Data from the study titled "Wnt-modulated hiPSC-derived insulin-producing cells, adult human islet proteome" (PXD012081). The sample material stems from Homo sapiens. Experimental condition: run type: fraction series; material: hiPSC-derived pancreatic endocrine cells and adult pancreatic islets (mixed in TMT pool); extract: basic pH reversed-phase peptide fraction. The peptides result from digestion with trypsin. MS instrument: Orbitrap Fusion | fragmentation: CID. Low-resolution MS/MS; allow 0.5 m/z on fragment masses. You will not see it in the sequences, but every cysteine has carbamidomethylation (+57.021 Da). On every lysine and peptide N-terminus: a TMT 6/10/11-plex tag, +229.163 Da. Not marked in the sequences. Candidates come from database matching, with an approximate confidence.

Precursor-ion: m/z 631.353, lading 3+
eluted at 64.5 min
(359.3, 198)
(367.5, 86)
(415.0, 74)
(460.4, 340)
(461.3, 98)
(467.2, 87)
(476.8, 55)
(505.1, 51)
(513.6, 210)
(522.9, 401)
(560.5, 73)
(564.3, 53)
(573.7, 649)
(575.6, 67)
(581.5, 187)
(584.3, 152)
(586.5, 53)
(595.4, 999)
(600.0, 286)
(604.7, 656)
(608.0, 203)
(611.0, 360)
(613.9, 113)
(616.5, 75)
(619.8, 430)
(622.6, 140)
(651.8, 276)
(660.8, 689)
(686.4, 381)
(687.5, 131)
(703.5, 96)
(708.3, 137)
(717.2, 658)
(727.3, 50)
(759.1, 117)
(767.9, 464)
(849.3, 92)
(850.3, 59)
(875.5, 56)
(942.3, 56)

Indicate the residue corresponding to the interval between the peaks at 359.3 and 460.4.
Gap: 101.1 | Match: threonine (T) | Residue mass: 101.0

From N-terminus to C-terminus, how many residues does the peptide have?
14 residues in total.

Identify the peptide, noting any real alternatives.
* IQQQTNTYIITPSR | very high

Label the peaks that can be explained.
* 359.3 = y(3)
* 460.4 = y(4)
* 573.7 = y(5)
* 686.4 = y(6)
* 727.3 = b(4)
* 660.8 = b(9)^2
* 717.2 = b(10)^2
* 767.9 = b(11)^2
* 581.5 = b(3)-18
* 513.6 = b(7)-18^2
* 461.3 = y(4) iso1
* 687.5 = y(6) iso1

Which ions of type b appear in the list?
b4, b9, b10 and b11.